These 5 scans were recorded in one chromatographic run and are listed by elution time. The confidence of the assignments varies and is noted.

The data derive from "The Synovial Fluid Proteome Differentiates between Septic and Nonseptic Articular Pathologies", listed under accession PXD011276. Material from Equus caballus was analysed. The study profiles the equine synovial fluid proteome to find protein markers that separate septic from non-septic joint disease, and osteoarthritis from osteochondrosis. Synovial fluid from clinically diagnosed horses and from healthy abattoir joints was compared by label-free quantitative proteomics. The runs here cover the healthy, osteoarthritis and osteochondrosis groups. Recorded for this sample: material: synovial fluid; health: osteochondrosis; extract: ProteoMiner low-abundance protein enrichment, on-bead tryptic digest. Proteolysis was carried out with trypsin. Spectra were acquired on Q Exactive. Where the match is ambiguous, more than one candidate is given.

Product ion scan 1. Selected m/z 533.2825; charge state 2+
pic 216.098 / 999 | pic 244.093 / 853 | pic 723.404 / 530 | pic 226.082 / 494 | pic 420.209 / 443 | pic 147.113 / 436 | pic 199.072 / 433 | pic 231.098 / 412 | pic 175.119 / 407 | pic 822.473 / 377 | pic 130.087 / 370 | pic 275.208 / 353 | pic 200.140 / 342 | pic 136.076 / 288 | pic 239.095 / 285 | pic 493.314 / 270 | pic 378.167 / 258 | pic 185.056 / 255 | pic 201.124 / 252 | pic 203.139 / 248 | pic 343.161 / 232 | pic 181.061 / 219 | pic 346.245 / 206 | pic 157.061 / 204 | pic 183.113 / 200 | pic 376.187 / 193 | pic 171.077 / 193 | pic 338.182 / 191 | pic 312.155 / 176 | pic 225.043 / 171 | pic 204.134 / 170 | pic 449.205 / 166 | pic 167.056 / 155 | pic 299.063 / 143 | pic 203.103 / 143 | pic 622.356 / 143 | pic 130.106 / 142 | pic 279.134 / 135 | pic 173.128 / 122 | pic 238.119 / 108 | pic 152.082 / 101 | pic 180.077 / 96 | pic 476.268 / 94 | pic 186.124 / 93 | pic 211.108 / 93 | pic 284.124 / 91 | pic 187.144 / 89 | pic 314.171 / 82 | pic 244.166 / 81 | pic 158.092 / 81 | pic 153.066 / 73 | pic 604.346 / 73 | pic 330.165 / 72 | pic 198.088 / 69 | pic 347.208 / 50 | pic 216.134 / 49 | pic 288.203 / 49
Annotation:
147.113: y1
275.208: y2
346.245: y3
493.314: y4
622.356: y5
723.404: y6
822.473: y7
244.093: b2
343.161: b3
130.087: y1-NH3
604.346: y5-H2O
226.082: b2-H2O
216.098: a2
173.128: VT-CO internal
183.113: VT-H2O internal
200.140: AK internal
201.124: VT internal
203.103: TE-CO internal
231.098: TE internal
312.155: EVT-H2O internal
330.165: EVT internal
347.208: FAK internal
378.167: TEF internal
449.205: TEFA internal
Assignment: NEVTEFAKK
Match confidence: 0.99
Calculated monoisotopic mass: 1064.5502 Da | Mass error: +0.2 ppm | Share of listed intensity explained: 58% | Measured neutral mass: 1064.550 Da | Termini: one end was not made by the enzyme | Order not shown by the fragments: N1-E2

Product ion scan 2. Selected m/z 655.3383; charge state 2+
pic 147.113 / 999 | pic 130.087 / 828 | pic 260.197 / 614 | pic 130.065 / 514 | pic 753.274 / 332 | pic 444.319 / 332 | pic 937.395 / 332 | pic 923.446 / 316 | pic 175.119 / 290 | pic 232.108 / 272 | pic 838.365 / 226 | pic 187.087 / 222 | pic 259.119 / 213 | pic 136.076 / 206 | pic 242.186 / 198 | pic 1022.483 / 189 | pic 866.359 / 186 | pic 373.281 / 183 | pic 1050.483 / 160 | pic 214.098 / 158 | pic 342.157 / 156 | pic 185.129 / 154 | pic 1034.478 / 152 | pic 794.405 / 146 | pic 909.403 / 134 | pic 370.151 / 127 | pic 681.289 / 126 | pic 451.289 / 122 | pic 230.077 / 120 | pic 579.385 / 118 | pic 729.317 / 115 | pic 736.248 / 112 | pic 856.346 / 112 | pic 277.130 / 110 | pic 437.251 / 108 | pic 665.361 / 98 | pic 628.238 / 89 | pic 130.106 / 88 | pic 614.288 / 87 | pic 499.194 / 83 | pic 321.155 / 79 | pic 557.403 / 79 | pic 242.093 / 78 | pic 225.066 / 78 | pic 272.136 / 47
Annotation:
147.113: y1
260.197: y2
373.281: y3
444.319: y4
557.403: y5
230.077: b2
614.288: b5
753.274: b6
866.359: b7
937.395: b8
1050.483: b9
130.087: y1-NH3
242.186: y2-H2O
736.248: b6-NH3
838.365: a7
909.403: a8
1022.483: a9
185.129: IA internal
272.136: DR internal
Assignment: DNLDRDIALLK with an aluminium ion in place of three protons (+23.958 Da) (unlocalised)
Match confidence: 0.90
Measured neutral mass: 1308.662 Da

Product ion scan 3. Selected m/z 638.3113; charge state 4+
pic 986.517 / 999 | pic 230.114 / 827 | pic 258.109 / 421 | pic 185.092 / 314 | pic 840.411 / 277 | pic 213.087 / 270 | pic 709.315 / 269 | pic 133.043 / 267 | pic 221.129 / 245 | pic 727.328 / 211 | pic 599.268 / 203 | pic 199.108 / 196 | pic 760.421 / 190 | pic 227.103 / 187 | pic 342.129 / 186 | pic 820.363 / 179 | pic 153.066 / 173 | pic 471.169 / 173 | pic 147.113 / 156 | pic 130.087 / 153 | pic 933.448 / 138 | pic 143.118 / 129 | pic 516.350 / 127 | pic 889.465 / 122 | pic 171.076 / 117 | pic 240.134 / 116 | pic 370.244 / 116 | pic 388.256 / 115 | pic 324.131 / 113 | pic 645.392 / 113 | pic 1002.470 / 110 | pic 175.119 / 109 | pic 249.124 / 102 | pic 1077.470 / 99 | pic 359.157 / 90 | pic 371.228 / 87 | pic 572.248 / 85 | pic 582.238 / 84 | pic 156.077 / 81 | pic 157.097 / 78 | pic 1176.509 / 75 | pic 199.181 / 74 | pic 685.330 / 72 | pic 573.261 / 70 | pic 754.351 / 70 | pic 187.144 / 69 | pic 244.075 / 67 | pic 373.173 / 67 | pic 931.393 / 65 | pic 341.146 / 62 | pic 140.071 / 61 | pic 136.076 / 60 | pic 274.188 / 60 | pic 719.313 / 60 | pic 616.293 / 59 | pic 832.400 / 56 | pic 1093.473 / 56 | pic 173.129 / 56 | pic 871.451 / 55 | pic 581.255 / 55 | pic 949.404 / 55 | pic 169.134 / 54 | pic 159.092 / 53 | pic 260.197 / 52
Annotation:
147.113: y1
260.197: y2
388.256: y3
516.350: y4
645.392: y5
760.421: y6
889.465: y7
986.517: y8
258.109: b2
359.157: b3
1077.470: b9
130.087: y1-NH3
370.244: y3-H2O
371.228: y3-NH3
871.451: y7-H2O
341.146: b3-H2O
230.114: a2
324.131: HAD internal
342.129: PED internal
373.173: DEK internal
471.169: PEDE internal
599.268: PEDEK internal
727.328: PEDEKQ internal
133.043: imm. C(cam)
Assignment: (+57.02)-AETFTFHADIC(+57.02)TLPEDEKQIK
Match confidence: 0.70
Competing matches: AE(+57.02)TFTFHADIC(+57.02)TLPEDEKQIK [0.05]; anything else [0.25]
The site of the modification is ambiguous.
Measured neutral mass: 2549.216 Da

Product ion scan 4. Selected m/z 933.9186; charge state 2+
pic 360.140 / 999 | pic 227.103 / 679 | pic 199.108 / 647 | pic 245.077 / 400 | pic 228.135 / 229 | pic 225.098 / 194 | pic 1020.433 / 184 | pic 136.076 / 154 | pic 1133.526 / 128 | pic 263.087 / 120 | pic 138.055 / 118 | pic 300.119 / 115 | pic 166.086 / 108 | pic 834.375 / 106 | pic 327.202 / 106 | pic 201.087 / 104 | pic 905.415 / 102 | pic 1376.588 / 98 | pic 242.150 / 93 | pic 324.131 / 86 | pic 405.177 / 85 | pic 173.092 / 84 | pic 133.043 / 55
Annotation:
263.087: y2
360.140: y3
201.087: b2
834.375: b7
905.415: b8
1020.433: b9
1133.526: b10
245.077: y2-H2O
1376.588: b12-H2O
173.092: a2
199.108: PE-CO internal
227.103: PE internal
324.131: HAD internal
133.043: imm. C(cam)
Assignment: AETFTFHADIC(+57.02)TLPED
Match confidence: 0.90
Calculated monoisotopic mass: 1865.8142 Da | Mass error: +4.5 ppm | Share of listed intensity explained: 76% | Measured neutral mass: 1865.823 Da | Termini: one end was not made by the enzyme | Order not shown by the fragments: A1-E2, T3-H7, C11-L13, E15-D16

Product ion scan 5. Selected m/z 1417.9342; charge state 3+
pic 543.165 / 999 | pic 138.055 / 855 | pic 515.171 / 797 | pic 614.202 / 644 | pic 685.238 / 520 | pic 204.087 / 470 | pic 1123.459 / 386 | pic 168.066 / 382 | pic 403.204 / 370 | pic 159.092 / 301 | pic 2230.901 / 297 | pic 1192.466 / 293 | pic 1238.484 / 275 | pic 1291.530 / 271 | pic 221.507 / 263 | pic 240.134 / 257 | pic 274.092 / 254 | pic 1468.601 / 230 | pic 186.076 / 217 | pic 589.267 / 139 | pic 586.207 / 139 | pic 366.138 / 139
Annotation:
403.204: y4
589.267: y6
1123.459: y10
1238.484: y11
1468.601: y13
2230.901: y19
543.165: b4
614.202: b5
685.238: b6
1192.466: b11
1291.530: b12
515.171: a4
586.207: a5
159.092: imm. W
Assignment: C(+39.99)FDHAAGTSYVVGETWEKPYQGWMMVDC(+57.02)TC(+57.02)LGEGNGR
Match confidence: 0.35
Competing matches: anything else [0.65]
Measured neutral mass: 4250.781 Da